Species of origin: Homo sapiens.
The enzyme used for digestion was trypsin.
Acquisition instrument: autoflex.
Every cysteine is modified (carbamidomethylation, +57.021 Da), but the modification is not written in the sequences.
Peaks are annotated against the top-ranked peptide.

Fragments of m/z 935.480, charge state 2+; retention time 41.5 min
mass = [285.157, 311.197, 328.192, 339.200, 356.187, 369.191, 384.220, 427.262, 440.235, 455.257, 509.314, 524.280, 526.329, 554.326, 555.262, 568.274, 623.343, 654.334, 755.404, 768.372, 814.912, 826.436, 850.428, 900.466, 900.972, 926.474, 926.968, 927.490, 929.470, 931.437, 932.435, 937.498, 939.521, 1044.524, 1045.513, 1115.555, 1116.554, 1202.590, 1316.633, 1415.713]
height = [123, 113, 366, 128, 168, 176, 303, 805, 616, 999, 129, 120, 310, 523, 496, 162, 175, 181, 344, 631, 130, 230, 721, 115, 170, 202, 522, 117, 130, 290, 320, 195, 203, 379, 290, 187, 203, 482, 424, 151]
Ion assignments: 440.235 -> y4; 555.262 -> y5 +D; 654.334 -> y6 +V; 768.372 -> y7 +N; 931.437 -> y8 +Y; 1044.524 -> y9 +L; 1115.555 -> y10 +A; 1202.590 -> y11 +S; 1316.633 -> y12 +N; 1415.713 -> y13 +V; 814.912 -> y16++ +GGV; 850.428 -> y17++ +A; 356.187 -> b5; 455.257 -> b6 +V; 554.326 -> b7 +V; 755.404 -> b9 +NS; 826.436 -> b10 +A; 939.521 -> b11 +L; 427.262 -> a6; 926.474 -> parent-H2O++; 926.968 -> parent-NH3++; 285.157 -> int(VAGG); 932.435 -> y8 13C; 1116.554 -> y10 13C
Peptide: AVAGGVVNSALYNVDAGHR - 99%
Mods: none
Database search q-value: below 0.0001
Residues the ladder does not order: A1-V2, A16-R19